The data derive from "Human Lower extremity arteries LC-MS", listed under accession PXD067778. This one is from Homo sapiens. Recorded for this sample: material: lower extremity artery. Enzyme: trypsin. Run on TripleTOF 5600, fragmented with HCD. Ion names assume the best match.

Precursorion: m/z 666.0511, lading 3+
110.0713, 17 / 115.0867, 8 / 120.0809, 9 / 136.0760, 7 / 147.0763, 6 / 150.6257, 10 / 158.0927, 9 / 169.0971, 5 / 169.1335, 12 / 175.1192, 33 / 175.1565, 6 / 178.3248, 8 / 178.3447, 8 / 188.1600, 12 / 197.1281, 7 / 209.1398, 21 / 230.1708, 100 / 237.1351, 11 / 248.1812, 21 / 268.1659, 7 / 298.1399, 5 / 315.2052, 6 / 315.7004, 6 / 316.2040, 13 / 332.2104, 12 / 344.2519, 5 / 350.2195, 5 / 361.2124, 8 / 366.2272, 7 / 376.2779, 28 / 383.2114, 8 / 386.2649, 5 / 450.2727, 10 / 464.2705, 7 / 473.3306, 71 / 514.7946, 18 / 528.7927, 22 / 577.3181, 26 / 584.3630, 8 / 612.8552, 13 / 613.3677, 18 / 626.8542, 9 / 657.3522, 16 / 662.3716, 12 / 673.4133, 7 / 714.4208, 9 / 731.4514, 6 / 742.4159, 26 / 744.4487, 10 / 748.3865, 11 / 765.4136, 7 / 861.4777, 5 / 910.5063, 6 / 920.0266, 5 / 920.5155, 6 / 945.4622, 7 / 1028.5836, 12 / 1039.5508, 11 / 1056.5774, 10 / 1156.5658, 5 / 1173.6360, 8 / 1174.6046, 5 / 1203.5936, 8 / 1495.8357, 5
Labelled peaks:
* 376.2779 = y1
* 473.3306 = y2
* 673.4133 = y4
* 744.4487 = y5
* 361.2124 = b1
* 315.7004 = b3++
* 464.2705 = b6++
* 1056.5774 = b7
* 528.7927 = b7++
* 577.3181 = b8++
* 626.8542 = b9++
* 662.3716 = b10++
* 584.3630 = y3-H2O
* 613.3677 = b3-NH3
* 742.4159 = b4-NH3
* 910.5063 = b6-NH3
* 1039.5508 = b7-NH3
* 1028.5836 = a7
* 268.1659 = internal-PVA
* 298.1399 = internal-EPA
* 230.1708 = intact tag
Proposed peptide: (tmt)-MLREPAEPVAAEPK(tmt) (confidence 99%)
Modified residues: a TMT 6/10/11-plex tag on the N-terminus and a TMT 6/10/11-plex tag on K14
Chemical formula: C83[13C]8H152N20[15N]2O25S
Monoisotopic mass: 1995.1229 Da
Share of listed intensity explained: 50%
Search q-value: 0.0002
Protein's organism: Homo sapiens